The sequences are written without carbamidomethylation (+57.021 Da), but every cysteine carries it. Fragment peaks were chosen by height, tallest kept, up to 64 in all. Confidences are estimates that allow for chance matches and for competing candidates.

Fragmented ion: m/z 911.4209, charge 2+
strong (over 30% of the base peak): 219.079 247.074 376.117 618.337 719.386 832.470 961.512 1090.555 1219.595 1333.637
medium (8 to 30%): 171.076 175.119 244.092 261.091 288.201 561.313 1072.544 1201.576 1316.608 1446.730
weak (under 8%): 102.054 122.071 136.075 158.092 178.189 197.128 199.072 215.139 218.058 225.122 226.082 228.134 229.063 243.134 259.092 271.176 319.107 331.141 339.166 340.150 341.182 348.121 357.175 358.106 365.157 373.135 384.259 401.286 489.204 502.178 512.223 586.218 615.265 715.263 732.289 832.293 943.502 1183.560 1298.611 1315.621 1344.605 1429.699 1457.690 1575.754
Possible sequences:
  DMEINEEELTGCILR (0.99)
Molecular formula: C74H124N20O29S2
Theoretical neutral mass: 1820.8285 Da
Error: -0.7 ppm
Share of listed intensity explained: 93%
Backbone bonds with an ion: 13 of 14
Peak identities:
102.054 Imm-E
158.092 y1-NH3
175.119 y1
197.128 int(LT-H2O)
215.139 int(LT)
218.058 int(GC)
219.079 a2
225.122 int(EI-H2O)
226.082 int(NE-H2O)
228.134 int(IN)
229.063 b2-H2O
243.134 int(EI)
244.092 int(NE)
247.074 b2
259.092 int(EE)
261.091 int(ME)
271.176 y2-NH3
288.201 y2
319.107 int(TGC)
331.141 int(GCI)
339.166 int(EIN-H2O)
348.121 a3
357.175 int(EIN)
358.106 b3-H2O
373.135 int(NEE)
376.117 b3
384.259 y3-NH3
401.286 y3
489.204 b4
502.178 int(NEEE)
561.313 y4
586.218 b5-NH3
618.337 y5
715.263 b6-NH3
719.386 y6
732.289 b6
832.470 y7
943.502 y8-H2O
961.512 y8
1072.544 y9-H2O
1090.555 y9
1201.576 y10-H2O
1219.595 y10
1315.621 y11-H2O
1316.608 y11-NH3
1333.637 y11
1429.699 y12-NH3
1446.730 y12
1575.754 y13

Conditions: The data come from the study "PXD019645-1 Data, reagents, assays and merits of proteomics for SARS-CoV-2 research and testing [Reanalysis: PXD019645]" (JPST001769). The peptides come from proteins digested with trypsin. The experiment used Orbitrap Fusion Lumos as its mass spectrometer.